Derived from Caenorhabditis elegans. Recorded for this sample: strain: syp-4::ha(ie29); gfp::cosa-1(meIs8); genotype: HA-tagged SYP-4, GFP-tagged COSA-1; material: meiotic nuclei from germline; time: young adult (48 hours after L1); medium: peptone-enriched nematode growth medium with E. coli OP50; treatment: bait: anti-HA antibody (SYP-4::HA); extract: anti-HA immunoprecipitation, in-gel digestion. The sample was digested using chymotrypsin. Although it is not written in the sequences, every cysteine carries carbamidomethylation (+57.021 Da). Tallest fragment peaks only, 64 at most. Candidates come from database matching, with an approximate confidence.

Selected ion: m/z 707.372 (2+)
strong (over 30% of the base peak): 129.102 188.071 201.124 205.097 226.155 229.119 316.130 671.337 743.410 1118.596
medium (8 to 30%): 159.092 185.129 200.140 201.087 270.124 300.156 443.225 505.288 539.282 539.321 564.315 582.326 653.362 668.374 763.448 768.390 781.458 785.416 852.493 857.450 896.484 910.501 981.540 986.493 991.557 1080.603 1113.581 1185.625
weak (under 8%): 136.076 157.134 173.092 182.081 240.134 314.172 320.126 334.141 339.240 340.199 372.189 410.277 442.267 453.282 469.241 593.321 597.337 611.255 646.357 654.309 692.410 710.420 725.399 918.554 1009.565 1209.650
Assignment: DLAKENPKLAEW [0.99]
Calculated mass: 1412.7300 Da | Matched intensity: 64% | Bonds covered: 10 of 11 | Protein's organism: Caenorhabditis elegans | Observed mass: 1412.729 Da
Peak labels: int LA-CO (157.13), imm(W) (159.09), int AE-CO (173.09), int LA (185.13), int AK (200.14), int AE (201.09), a2+ (201.12), y1+ (205.10), int PK (226.16), b2+ (229.12), b3+ (300.16), int LAE (314.17), y2-H2O+ (316.13), y2+ (334.14), int PKL (339.24), int NPK (340.20), int KEN (372.19), int PKLA (410.28), int LAKE (442.27), int AKEN (443.23), int NPKL (453.28), int KENP (469.24), b9++ (505.29), b5-H2O+ (539.28), int PKLAE (539.32), y10++ (593.32), y5+ (646.36), b6-NH3+ (654.31), b6+ (671.34), y6-H2O+ (725.40), y6+ (743.41), b7+ (768.39), y7+ (857.45), b8+ (896.48), y8+ (986.49), b9-H2O+ (991.56), b9+ (1009.57), b10+ (1080.60), y10+ (1185.63), b11+ (1209.65)